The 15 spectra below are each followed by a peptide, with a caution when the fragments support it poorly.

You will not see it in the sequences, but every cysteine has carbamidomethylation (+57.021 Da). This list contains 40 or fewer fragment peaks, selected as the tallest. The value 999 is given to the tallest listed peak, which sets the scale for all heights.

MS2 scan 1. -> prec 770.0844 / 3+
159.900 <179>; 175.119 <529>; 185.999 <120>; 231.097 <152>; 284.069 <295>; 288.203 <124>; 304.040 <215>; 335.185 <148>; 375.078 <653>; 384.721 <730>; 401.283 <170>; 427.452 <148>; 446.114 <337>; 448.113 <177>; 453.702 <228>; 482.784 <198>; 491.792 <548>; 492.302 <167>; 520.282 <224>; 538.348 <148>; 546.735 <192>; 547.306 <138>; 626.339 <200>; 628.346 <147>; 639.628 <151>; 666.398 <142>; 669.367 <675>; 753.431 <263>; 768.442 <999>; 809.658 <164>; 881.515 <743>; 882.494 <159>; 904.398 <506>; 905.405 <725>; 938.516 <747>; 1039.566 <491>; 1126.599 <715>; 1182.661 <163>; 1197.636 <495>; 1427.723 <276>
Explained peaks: 175.119 y1 +R, 288.203 y2 +I, 401.283 y3 +L, 538.348 y4 +H, 666.398 y5 +Q, 753.431 y6 +S, 938.516 y8 +GQ, 1039.566 y9 +T, 520.282 y9²⁺, 1126.599 y10 +S, 1197.636 y11 +A, 669.367 b6, 335.185 b6²⁺, 768.442 b7 +V, 384.721 b7²⁺, 881.515 b8 +I, 491.792 b9²⁺ +T, 1182.661 b11 +EA, 1427.723 b14 +STG, 482.784 b9-H2O²⁺, 547.306 b10-H2O²⁺, 626.339 b12-H2O²⁺, 231.097 int(TE)
Sequences that fit:
- SRPSLQVITEASTGQSQHLIR 0.99
Molecular formula: C97H166N32O33
Monoisotopic mass: 2307.2295 Da
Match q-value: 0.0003

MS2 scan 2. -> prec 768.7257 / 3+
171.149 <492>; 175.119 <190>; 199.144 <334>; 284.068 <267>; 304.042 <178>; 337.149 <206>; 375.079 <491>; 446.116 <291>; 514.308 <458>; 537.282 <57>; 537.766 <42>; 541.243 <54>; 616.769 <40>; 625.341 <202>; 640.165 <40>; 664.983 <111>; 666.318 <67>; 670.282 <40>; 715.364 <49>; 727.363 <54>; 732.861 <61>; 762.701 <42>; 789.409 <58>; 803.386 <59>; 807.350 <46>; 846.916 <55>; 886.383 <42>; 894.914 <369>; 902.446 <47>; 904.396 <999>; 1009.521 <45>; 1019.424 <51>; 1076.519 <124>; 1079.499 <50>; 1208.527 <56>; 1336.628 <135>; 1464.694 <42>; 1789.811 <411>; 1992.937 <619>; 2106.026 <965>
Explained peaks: 175.119 y1 +R, 537.282 y4 +QSF, 666.318 y5 +E, 803.386 y6 +H, 1079.499 y8 +EF, 1208.527 y9 +E, 1336.628 y10 +K, 1464.694 y11 +K, 732.861 y11²⁺, 789.409 y12²⁺ +L, 846.916 y13²⁺ +D, 1992.937 y16 +GDQ, 664.983 y16³⁺, 2106.026 y17 +L, 199.144 b2 +VV, 727.363 b7, 902.446 y14-NH3²⁺, 171.149 a2
Sequences that fit:
- VVLGDQDLKKEEFHEQSFR 0.99
Molecular formula: C102H158N28O33
Monoisotopic mass: 2303.1546 Da
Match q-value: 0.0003

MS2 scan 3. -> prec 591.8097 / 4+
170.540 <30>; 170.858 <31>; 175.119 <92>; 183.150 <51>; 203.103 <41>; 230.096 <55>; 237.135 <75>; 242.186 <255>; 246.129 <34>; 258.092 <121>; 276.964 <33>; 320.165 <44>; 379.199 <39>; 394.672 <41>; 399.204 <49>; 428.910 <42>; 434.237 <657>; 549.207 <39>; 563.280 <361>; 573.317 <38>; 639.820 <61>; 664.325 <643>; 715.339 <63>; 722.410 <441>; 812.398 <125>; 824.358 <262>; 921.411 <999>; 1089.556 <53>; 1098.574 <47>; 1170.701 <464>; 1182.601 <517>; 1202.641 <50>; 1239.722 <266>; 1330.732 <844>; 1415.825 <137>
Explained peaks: 175.119 y1 +R, 434.237 y4 +GTT, 563.280 y5 +E, 664.325 y6 +T, 824.358 y7 +C, 921.411 y8 +P, 242.186 b2 +LK, 1170.701 b10, 1330.732 b11 +C, 722.410 b12²⁺ +L, 203.103 int(TT), 230.096 int(PC-CO), 258.092 int(PC)
Sequences that fit:
- LKYGQTIRPICLPCTEGTTR 0.90
Molecular formula: C101H170N30O31S2
Monoisotopic mass: 2363.2090 Da
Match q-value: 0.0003

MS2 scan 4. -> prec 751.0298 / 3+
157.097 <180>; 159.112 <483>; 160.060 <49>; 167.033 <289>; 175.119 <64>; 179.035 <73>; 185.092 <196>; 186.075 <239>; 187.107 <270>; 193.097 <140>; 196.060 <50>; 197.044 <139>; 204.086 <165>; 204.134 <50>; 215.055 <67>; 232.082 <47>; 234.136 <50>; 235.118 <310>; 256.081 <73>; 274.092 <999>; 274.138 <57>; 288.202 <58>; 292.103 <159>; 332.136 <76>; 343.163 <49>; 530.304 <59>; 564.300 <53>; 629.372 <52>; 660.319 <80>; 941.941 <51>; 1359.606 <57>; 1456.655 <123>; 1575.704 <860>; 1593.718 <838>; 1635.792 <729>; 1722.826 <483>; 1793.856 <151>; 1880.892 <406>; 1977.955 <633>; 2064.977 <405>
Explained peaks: 175.119 y1 +R, 288.202 y2 +L, 1635.792 y13, 1722.826 y14 +S, 1793.856 y15 +A, 1880.892 y16 +S, 1977.955 y17 +P, 2064.977 y18 +S, 187.107 b2 +SV, 274.138 b3 +S, 159.112 a2, 157.097 int(SP-CO), 185.092 int(SP), 343.163 int(SPSA)
Sequences that fit:
- SVSPSASPVVCYQSNRDELR 0.90
Molecular formula: C93H151N29O34S
Monoisotopic mass: 2250.0699 Da
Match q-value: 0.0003

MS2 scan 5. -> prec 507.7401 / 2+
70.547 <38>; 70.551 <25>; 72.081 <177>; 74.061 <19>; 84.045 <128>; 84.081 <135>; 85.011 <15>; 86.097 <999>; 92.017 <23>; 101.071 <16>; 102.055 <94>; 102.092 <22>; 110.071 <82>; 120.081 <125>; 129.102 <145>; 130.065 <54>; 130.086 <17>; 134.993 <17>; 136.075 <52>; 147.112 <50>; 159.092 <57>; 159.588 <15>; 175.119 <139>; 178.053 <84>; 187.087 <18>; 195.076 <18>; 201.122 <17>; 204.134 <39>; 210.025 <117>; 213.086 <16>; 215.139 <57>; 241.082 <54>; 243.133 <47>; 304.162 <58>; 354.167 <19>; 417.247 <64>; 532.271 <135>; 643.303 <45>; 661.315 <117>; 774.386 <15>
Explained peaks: 175.119 y1 +R, 304.162 y2 +E, 417.247 y3 +L, 532.271 y4 +D, 661.315 y5 +E, 241.082 b2 +(-17.03)-QE, 354.167 b3 +L, 643.303 y5-H2O, 84.045 a1, 213.086 a2, 215.139 int(EL-CO), 243.133 int(EL), 86.097 imm(L/I), 101.071 imm(Q), 102.055 imm(E)
Sequences that fit:
- (-17.03)-QELEDLER 0.99
Molecular formula: C42H67N11O18
Monoisotopic mass: 1013.4666 Da
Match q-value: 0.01

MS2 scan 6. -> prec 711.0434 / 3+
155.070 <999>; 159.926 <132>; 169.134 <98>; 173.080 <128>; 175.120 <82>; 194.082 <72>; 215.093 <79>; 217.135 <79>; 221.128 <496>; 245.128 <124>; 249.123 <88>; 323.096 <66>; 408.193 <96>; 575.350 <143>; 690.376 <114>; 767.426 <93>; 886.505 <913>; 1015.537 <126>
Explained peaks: 175.120 y1 +R, 575.350 y5, 690.376 y6 +D, 886.505 y8 +PV, 1015.537 y9 +E, 249.123 b2 +TF, 221.128 a2, 217.135 int(PF-CO), 245.128 int(PF), 408.193 int(PFY)
Sequences that fit:
- TFTPFYFLVEPVDTLSVR 0.90
Molecular formula: C103H151N21O28
Monoisotopic mass: 2130.1037 Da
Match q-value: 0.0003

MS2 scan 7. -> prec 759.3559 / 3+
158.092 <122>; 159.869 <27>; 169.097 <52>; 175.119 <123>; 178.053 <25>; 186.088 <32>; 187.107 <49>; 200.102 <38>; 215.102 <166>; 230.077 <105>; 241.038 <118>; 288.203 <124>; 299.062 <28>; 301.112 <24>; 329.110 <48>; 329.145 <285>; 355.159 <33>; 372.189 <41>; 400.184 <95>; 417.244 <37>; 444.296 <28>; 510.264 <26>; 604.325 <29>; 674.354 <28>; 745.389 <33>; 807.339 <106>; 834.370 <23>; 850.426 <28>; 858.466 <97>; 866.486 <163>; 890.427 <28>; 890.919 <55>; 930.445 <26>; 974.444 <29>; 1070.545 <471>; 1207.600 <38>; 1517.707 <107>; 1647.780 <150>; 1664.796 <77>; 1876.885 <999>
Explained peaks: 175.119 y1 +R, 288.203 y2 +I, 417.244 y3 +E, 674.354 y5 +QE, 745.389 y6 +A, 858.466 y7 +L, 1070.545 y9 +PD, 1207.600 y10 +H, 1664.796 y14, 890.427 y15²⁺ +D, 1876.885 y16 +P, 974.444 y17²⁺ +A, 215.102 b2 +VD, 329.145 b3 +N, 400.184 b4 +A, 158.092 y1-NH3, 1647.780 y14-NH3, 187.107 a2, 372.189 a4, 169.097 int(AP), 186.088 int(NA), 200.102 int(AQ), 230.077 int(DN), 301.112 int(DNA)
Sequences that fit:
- VDNAPDQQNSHPDLAQEEIR 0.99
Molecular formula: C93H146N30O37
Monoisotopic mass: 2275.0465 Da
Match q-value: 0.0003

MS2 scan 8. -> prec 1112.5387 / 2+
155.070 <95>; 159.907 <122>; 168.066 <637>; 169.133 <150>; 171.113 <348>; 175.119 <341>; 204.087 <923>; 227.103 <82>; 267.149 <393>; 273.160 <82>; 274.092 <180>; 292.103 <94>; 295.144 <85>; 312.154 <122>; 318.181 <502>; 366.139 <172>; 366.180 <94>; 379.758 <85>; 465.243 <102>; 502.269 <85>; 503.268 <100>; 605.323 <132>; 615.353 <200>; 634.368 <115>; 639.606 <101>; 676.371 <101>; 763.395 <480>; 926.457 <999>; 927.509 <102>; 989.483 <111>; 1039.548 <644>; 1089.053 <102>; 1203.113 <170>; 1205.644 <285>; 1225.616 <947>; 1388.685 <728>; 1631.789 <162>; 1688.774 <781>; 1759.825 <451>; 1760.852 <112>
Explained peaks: 175.119 y1 +R, 605.323 y5, 676.371 y6 +A, 763.395 y7 +S, 926.457 y8 +Y, 1039.548 y9 +I, 1225.616 y10 +W, 1388.685 y11 +Y, 1631.789 y13 +NE, 1688.774 y14 +G, 1759.825 y15 +A, 171.113 b2 +AV, 318.181 b3 +F, 465.243 b4 +F, 267.149 int(FF-CO), 295.144 int(FF), 366.180 int(FFA)
Sequences that fit:
- AVFFAGNEYWIYSASTLER 0.99
Molecular formula: C105H146N24O30
Monoisotopic mass: 2223.0637 Da
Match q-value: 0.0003

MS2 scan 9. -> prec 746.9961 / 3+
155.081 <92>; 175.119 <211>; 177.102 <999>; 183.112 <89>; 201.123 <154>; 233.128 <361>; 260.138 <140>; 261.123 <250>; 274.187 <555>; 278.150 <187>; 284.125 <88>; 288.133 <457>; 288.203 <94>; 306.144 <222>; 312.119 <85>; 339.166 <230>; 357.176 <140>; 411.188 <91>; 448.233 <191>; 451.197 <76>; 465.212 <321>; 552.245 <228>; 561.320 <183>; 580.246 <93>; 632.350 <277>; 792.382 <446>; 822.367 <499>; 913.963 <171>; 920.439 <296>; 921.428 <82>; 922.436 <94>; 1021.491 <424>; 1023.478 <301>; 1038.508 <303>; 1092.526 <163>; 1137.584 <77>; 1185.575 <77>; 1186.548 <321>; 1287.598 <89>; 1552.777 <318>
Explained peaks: 175.119 y1 +R, 288.203 y2 +L, 448.233 y3 +C, 561.320 y4 +L, 632.350 y5 +A, 792.382 y6 +C, 920.439 y7 +Q, 1021.491 y8 +T, 1092.526 y9 +A, 155.081 b2 +GP, 284.125 b3 +E
Sequences that fit:
- GPESCSLGCAQATQCALCLR 0.99
Molecular formula: C87H147N29O32S4
Monoisotopic mass: 2237.9650 Da
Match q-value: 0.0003

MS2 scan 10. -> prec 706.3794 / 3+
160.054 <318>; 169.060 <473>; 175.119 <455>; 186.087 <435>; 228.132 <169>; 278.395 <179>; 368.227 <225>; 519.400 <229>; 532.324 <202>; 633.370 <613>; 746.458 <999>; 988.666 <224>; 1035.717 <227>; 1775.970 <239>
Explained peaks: 175.119 y1 +R, 532.324 y4 +FPL, 633.370 y5 +T, 746.458 y6 +L, 186.087 b2 +GQ, 368.227 y3-NH3, 169.060 b2-NH3
Sequences that fit:
- GQKDNRPGDKFQLTFPLR 0.90
Molecular formula: C94H149N29O27
Monoisotopic mass: 2116.1178 Da
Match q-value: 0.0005

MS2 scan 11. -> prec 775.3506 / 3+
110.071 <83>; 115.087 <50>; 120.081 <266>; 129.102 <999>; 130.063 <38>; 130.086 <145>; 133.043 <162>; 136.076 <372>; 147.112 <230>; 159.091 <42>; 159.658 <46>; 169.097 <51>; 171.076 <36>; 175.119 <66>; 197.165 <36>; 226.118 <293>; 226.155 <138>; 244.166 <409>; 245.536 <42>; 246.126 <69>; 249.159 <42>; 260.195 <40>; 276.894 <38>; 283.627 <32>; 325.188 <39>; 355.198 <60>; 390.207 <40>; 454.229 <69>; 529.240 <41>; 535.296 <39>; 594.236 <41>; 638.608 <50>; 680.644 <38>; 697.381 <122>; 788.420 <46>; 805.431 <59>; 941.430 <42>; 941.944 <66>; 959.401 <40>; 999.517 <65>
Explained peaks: none made
Sequences that fit: none found

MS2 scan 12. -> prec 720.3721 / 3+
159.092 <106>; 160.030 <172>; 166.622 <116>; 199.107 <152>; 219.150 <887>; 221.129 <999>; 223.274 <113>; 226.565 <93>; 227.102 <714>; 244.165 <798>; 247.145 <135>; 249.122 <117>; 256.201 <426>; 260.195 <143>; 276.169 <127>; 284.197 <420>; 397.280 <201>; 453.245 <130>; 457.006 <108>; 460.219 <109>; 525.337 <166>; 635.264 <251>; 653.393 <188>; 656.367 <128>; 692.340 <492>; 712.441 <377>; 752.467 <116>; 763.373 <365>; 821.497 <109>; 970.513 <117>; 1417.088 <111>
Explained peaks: none made
Sequences that fit: unknown

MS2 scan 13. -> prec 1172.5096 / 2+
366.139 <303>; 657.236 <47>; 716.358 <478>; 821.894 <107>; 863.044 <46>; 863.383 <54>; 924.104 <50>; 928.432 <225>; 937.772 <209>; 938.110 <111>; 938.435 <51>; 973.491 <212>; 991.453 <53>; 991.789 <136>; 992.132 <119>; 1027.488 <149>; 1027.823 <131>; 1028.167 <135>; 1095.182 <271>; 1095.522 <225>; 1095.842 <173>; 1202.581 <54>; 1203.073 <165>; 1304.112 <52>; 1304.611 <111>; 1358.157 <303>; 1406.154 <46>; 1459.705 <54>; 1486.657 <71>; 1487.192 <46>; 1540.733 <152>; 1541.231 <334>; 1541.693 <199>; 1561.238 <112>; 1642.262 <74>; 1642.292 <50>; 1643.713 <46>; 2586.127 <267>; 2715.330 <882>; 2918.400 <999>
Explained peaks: none made
Sequences that fit: no peptide assigned

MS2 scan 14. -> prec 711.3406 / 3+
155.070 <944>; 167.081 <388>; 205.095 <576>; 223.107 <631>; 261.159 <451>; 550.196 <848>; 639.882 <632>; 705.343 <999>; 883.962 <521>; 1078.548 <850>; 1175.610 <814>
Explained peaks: 705.343 y7, 1078.548 y10 +PYL, 1175.610 y11 +P, 550.196 b5, 205.095 int(GF), 261.159 int(FL)
Sequences that fit:
- (-17.03)-QMSYGFLFPPYLSSSPEAK 0.60

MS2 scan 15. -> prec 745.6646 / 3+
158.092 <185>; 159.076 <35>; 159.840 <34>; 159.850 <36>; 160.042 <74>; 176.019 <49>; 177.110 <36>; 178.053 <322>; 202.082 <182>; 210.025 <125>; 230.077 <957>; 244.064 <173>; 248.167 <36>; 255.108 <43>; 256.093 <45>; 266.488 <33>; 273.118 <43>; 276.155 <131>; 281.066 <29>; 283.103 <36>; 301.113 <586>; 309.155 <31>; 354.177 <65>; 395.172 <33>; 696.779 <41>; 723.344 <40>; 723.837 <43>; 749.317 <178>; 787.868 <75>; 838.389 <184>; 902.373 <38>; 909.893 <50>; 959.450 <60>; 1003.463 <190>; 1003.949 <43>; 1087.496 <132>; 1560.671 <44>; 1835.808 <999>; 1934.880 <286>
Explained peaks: none made
Sequences that fit: no peptide assigned

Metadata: The sample material stems from Homo sapiens. The protein sample was treated with trypsin for digestion. Instrument = Q Exactive. The peak lists were processed by MaxQuant, which moves fragments of known charge to their 1+ m/z.